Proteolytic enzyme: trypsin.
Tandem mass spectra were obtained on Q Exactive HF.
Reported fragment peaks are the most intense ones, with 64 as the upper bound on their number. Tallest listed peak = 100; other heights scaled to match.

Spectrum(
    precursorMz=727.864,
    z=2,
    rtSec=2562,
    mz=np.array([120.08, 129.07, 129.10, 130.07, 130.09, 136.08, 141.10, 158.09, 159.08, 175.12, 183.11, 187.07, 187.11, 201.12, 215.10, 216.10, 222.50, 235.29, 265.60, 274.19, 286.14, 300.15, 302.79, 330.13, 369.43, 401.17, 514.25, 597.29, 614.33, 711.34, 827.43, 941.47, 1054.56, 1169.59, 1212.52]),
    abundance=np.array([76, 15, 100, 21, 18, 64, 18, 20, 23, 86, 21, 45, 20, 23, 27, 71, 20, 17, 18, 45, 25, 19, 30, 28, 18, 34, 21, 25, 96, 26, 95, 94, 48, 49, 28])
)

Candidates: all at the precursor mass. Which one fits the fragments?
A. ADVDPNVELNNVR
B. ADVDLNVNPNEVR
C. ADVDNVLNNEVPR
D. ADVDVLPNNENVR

Pick B, ADVDLNVNPNEVR. Tally of matched b and y ions: 8 for A, 11 for B, 7 for C and 7 for D.

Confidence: 0.99
Ions assigned: 158.09 [y1-NH3], 159.08 [a2], 175.12 [y1], 187.07 [b2], 187.11 [int DV-CO], 215.10 [int DV], 274.19 [y2], 286.14 [b3], 330.13 [int DVD], 401.17 [b4], 514.25 [b5], 597.29 [y5-NH3], 614.33 [y5], 711.34 [y6-NH3], 827.43 [y7], 941.47 [y8], 1054.56 [y9], 1169.59 [y10]